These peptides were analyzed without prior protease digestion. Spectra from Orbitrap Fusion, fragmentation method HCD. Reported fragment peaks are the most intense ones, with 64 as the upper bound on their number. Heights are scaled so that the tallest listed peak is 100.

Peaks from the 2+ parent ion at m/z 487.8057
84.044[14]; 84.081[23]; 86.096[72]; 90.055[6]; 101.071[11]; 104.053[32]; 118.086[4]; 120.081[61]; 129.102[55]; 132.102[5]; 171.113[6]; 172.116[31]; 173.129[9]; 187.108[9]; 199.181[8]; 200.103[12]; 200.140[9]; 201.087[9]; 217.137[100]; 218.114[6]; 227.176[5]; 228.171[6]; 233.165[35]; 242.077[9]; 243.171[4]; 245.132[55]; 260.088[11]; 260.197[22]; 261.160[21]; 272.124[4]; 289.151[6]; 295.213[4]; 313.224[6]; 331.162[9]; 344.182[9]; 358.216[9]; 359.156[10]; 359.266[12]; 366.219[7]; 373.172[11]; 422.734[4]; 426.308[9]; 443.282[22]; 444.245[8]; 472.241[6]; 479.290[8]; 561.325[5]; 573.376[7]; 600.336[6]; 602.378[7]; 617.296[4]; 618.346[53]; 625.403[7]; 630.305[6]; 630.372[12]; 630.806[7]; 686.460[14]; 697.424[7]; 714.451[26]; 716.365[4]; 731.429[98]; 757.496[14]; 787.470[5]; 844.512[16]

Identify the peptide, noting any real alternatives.
FLAKLIAQA
Estimated probability: 99%

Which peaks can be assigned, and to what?
84.044 Imm-Q-NH3; 84.081 Imm-K-NH3; 86.096 Imm-L/I; 90.055 y1+; 101.071 Imm-Q; 120.081 Imm-F; 200.103 y2-H2O+; 201.087 y2-NH3+; 218.114 y2+; 233.165 a2+; 261.160 b2+; 272.124 y3-NH3+; 289.151 y3+; 313.224 internal LAK; 426.308 internal LAKL; 443.282 b8++; 479.290 prec-NH3++; 573.376 b5+; 686.460 b6+; 697.424 y7-NH3+; 714.451 y7+; 757.496 b7+
Likely interfering peptide: MLIGSDVKL, charge 2, m/z 488.28; its peaks: 132.102 y1+; 245.132 b2+; 260.197 y2+; 358.216 b3+; 359.266 y3+; 561.325 y5+; 617.296 b6+; 618.346 y6+; 716.365 b7+; 731.429 y7+; 844.512 y8+